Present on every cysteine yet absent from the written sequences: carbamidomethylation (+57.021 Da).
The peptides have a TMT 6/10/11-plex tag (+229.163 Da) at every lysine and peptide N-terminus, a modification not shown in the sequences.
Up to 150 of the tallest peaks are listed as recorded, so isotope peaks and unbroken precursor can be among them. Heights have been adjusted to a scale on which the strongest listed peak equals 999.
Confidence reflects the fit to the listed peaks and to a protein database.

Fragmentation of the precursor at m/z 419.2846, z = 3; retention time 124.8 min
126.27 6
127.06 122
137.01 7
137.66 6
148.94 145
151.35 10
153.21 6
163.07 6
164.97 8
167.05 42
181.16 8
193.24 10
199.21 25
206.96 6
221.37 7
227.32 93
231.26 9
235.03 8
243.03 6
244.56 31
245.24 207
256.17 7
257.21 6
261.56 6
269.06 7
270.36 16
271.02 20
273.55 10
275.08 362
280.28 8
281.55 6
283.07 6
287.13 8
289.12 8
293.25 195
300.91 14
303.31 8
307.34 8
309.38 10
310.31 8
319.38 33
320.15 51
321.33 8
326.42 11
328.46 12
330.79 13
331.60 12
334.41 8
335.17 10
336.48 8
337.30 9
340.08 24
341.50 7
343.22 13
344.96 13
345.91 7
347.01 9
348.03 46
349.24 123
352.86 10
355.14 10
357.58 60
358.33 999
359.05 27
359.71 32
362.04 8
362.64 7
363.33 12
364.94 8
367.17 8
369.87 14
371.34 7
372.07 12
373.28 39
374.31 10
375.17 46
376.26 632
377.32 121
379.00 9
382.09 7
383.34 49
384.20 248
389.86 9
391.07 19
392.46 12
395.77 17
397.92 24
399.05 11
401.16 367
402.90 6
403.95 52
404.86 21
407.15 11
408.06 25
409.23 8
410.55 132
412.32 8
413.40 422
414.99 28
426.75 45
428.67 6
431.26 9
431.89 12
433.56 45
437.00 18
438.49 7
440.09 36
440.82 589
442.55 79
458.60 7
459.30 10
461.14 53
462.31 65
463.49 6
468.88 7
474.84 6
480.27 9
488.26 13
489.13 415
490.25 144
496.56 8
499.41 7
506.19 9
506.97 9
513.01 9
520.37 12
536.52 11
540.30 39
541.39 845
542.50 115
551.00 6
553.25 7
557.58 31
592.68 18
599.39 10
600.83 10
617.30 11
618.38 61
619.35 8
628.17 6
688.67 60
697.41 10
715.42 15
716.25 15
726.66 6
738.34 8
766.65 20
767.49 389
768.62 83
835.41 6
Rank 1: IVVPEIK
How sure: secure
Calculated mass: 1254.8317 Da
Explained intensity: 55%
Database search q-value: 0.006
Precursor neutral mass: 1254.832 Da
Order taken from the database: I1-V3
Fragment matches:
  245.24 y2(2+)
  349.24 y4-H2O(2+)
  358.33 y4(2+)
  376.26 y1
  377.32 y1+i
  384.20 b5(2+)
  413.40 prec-H2O(3+)
  440.82 b6(2+)
  541.39 b3
  542.50 b3+i
  618.38 y3
  619.35 y3+i
  767.49 b5
  768.62 b5+i

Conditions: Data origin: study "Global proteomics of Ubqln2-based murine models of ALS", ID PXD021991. The study's record names Homo sapiens and Mus musculus. The sample: material: hippocampus; tmt channels: Ubqln2 knockout and wild type littermates mixed; method: TMT10-plex SPS-MS3, Orbitrap Fusion; fraction: 3. Proteins were digested with trypsin. Frag. method: CID. Fragment tolerance: 0.5 m/z.